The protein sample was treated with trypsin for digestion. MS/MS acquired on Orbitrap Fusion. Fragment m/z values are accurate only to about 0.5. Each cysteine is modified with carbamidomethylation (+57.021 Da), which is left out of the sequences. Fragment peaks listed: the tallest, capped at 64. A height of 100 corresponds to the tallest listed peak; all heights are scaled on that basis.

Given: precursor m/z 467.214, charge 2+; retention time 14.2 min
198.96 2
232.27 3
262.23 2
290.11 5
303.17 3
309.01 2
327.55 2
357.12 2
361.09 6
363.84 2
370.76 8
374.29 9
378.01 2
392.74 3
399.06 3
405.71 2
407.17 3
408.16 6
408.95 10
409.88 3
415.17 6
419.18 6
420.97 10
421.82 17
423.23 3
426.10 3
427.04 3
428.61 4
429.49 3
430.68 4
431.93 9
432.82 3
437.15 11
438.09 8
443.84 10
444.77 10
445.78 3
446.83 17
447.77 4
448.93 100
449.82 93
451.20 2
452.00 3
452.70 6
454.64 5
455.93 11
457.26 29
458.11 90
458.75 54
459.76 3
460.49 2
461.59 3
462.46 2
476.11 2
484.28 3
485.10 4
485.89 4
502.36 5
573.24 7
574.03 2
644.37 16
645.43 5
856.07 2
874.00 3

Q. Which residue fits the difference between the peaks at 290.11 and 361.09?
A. The gap equals 70.98 and corresponds to alanine (A), which has a residue mass of 71.04.

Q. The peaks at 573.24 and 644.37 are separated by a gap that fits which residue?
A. The step is 71.13; alanine (A) has residue mass 71.04 and matches it.

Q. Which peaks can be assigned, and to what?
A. b2 (290.11) | y3 (303.17) | b3 (361.09) | y4 (374.29) | parent-H2O++ (458.11) | y5-H2O (484.28) | y6 (573.24) | y7 (644.37) | y7 M+1 (645.43)

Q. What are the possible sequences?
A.
  CEAAQAAGR | 99%

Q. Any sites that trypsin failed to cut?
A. Count: 0.

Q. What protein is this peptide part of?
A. Acetyl-CoA acetyltransferase (B2M23_01195, A0AAC9QRC8), residues 187 to 195.

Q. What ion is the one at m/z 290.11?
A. The ion b2 accounts for m/z 290.11: the first 2 residues (CE), charge 1+.